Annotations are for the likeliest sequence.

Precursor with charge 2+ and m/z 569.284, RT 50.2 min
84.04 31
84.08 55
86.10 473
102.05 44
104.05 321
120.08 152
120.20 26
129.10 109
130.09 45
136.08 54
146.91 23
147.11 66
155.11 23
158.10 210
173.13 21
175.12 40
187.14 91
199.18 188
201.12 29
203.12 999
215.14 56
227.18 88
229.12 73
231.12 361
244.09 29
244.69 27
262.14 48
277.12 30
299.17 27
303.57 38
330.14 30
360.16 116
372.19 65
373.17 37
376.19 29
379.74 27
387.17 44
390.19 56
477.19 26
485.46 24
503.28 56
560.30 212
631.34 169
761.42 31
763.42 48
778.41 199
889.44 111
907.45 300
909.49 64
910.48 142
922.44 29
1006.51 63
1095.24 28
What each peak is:
147.11 y1
262.14 y2
390.19 y3
503.28 y4
560.30 y5
631.34 y6
778.41 y7
907.45 y8
1006.51 y9
231.12 b2
360.16 b3
129.10 y1-H2O
130.09 y1-NH3
372.19 y3-H2O
373.17 y3-NH3
889.44 y8-H2O
203.12 a2
201.12 internal VE-CO
229.12 internal VE
244.09 internal QD
277.12 internal EF
299.17 internal GLQ
376.19 internal VEF
84.04 immonium E-H2O
84.08 immonium K-NH3
86.10 immonium L/I
102.05 immonium E
104.05 immonium M
120.08 immonium F
Interpretation: MVEFAGLQDK (99%)
Modified residues: none; Elemental formula: C50H80N12O16S; Monoisotopic mass: 1136.5536 Da; Intensity explained: 76%; Bond coverage: 9 of 9; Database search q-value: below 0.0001; From protein: Catechol O-methyltransferase (COMT, A7MBI7); Position in protein: 153-162; Organism: Bos taurus; Residues the ladder does not order: none

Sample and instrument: Sample species: Bos taurus. Conditions of this sample: strain: German Holstein; material: kidney cortex and medulla; medium: total mixed ration, 15% crude protein. The digest was prepared with trypsin. Spectra from Q Exactive HF.